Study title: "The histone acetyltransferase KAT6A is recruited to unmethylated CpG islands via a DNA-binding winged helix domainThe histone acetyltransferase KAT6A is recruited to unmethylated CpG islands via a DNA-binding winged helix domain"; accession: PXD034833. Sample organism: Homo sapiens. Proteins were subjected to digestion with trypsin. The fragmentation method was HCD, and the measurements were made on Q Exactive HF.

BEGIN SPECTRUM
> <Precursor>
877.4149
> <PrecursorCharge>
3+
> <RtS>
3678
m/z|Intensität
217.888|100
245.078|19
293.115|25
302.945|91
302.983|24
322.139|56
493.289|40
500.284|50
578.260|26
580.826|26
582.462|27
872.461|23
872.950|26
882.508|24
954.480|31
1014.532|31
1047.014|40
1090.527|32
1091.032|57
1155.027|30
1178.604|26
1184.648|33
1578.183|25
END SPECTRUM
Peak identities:
mz,ion
322.139,b3
500.284,y4
872.461,y16++
1047.014,y19++
1090.527,y20++
1091.032,y20++ isotope
1184.648,y11
Best candidate: TGYESGEYEMLGEGLGVKETPQQK - 90%
Molecular formula: C113H176N28O42S | Monoisotopic mass: 2629.2218 Da | Cleavages seen: 6 of 23 | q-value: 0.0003 | From protein: Dynactin subunit 2 (DCTN2, Q13561) | Location: 79-102 | Measured neutral mass: 2629.223 Da | Order not shown by the fragments: T1-Y3, G6-Y8, E9-E13, G14-T20, P21-K24